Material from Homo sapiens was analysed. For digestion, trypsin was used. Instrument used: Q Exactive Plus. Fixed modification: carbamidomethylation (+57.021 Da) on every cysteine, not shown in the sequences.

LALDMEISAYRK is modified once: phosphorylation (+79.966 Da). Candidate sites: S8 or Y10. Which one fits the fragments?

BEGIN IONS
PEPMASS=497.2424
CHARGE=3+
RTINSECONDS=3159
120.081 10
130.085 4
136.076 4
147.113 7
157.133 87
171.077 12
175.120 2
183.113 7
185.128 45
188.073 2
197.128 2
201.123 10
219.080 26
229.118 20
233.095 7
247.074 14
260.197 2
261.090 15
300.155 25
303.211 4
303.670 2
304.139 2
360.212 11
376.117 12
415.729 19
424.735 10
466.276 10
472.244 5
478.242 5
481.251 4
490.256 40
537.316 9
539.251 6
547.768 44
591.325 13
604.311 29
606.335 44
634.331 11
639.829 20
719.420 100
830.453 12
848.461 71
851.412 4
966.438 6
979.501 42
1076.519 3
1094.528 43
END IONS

When tested against y3 at 466.276 and y4 at 537.316, the placement at S8 holds and the placement at Y10 does not. LALDMEIS[Phospho]AYRK, modified at S8.

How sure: near certain
What each peak is: 130.085 is y1-NH3; 136.076 is imm(Y); 147.113 is y1; 157.133 is a2; 185.128 is b2; 201.123 is internal LD-CO; 219.080 is internal DM-CO; 229.118 is internal LD; 233.095 is internal ME-CO; 247.074 is internal DM; 261.090 is internal ME; 300.155 is internal ALD; 303.211 is y2; 303.670 is y5-H3PO4^2; 360.212 is y6-H3PO4^2; 376.117 is internal DME; 424.735 is y7-H3PO4^2; 466.276 is y3; 490.256 is y8-H3PO4^2; 537.316 is y4; 539.251 is y8^2; 547.768 is y9-H3PO4^2; 604.311 is y10-H3PO4^2; 606.335 is y5-H3PO4; 639.829 is y11-H3PO4^2; 719.420 is y6-H3PO4; 848.461 is y7-H3PO4; 979.501 is y8-H3PO4; 1094.528 is y9-H3PO4